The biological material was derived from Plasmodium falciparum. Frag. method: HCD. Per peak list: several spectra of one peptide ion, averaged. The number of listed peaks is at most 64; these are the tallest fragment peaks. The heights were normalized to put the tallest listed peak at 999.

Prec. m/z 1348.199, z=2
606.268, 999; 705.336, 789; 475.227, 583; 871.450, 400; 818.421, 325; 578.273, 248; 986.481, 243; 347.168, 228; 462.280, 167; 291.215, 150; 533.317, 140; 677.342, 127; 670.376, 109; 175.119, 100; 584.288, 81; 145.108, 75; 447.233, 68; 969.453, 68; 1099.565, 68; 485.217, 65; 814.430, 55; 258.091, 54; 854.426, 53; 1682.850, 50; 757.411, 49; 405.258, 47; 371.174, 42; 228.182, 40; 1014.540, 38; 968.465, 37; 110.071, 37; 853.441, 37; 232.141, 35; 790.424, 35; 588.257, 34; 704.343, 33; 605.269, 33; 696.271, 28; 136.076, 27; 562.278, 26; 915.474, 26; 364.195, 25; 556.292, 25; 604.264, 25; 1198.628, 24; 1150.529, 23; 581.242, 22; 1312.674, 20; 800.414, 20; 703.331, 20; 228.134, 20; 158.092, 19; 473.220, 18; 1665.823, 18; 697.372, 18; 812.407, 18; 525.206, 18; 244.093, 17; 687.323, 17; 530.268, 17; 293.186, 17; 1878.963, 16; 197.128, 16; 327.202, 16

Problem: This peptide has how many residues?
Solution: It contains 23 residues.

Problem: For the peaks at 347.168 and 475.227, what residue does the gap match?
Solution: With a residue mass of 128.059, glutamine (Q) matches the gap of 128.059.

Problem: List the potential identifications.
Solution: [+144.1021]-SDQMVLPVPC[+57.0215]LNVINGGSHAGNK[+144.1021] (almost certain)

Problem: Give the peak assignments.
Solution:
- 110.071: Imm-H
- 145.108: cleaved tag
- 197.128: PV internal
- 228.134: LN internal
- 232.141: b_1
- 244.093: DQ internal
- 258.091: PC[+57.0215] internal
- 291.215: y_1
- 327.202: LNV internal
- 347.168: b_2
- 371.174: PC[+57.0215]L internal
- 405.258: y_2
- 447.233: a_3
- 462.280: y_3
- 475.227: b_3
- 485.217: PC[+57.0215]LN internal
- 533.317: y_4
- 578.273: a_4
- 584.288: PC[+57.0215]LNV internal
- 588.257: b_4-H2O
- 606.268: b_4
- 670.376: y_5
- 677.342: a_5
- 687.323: b_5-H2O
- 697.372: PC[+57.0215]LNVI internal
- 705.336: b_5
- 757.411: y_6
- 790.424: a_6
- 800.414: b_6-H2O
- 814.430: y_7
- 818.421: b_6
- 853.441: y_8-H2O
- 854.426: y_8-NH3
- 871.450: y_8
- 915.474: b_7
- 968.465: y_9-NH3
- 1014.540: b_8